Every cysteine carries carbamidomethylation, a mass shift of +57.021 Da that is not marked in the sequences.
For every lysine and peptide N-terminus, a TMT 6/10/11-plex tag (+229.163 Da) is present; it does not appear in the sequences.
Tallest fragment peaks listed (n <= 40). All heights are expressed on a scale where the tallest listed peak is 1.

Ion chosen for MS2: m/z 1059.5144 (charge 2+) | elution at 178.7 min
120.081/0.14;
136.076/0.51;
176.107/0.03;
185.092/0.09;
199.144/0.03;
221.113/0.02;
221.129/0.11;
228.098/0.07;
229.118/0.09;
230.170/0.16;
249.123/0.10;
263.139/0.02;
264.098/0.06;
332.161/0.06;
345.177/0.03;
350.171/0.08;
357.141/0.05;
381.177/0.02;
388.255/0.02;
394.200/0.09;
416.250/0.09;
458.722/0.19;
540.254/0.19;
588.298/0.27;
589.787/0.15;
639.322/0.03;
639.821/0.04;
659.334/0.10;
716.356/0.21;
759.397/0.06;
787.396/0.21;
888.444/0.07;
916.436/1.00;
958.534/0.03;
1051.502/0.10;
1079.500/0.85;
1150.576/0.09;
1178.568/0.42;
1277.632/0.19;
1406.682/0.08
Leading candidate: WGDAGAEYVVESTGVFTT [near certain]
PTMs: only the fixed ones
Elemental formula: C93[13C]4H141N20[15N]O32
Mass error: -0.6 ppm
Intensity explained: 82%
From protein: Glyceraldehyde-3-phosphate dehydrogenase (GAPDH, P04406)
Residues: 87-104
Neutral mass: 2117.014 Da
Specificity: one end was not made by the enzyme
Order not shown by the fragments: G2-D3, S12-F16
What each peak is: 120.081: Imm-F, 136.076: Imm-Y, 199.144: int(VV), 221.113: y2, 221.129: int(FT-CO), 229.118: int(VE), 230.170: cleaved tag, 249.123: int(FT), 263.139: int(YV), 345.177: int(STGV), 350.171: y3-H2O, 388.255: a1, 416.250: b1, 588.298: b3, 659.334: b4, 716.356: b5, 759.397: a6, 787.396: b6, 888.444: a7, 916.436: b7, 1051.502: a8, 1079.500: b8, 1150.576: a9, 1178.568: b9, 1277.632: b10, 1406.682: b11

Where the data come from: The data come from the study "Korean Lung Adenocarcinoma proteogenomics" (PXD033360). Taxon: Homo sapiens. The sample: material: lung tissue; clinical group: never-smoker lung adenocarcinoma without EGFR or ALK alteration; extract: tryptic peptides, high-pH reversed-phase fraction, global proteome; fraction: 7. Proteins were digested with trypsin. Instrument: Q Exactive (fragmentation by HCD).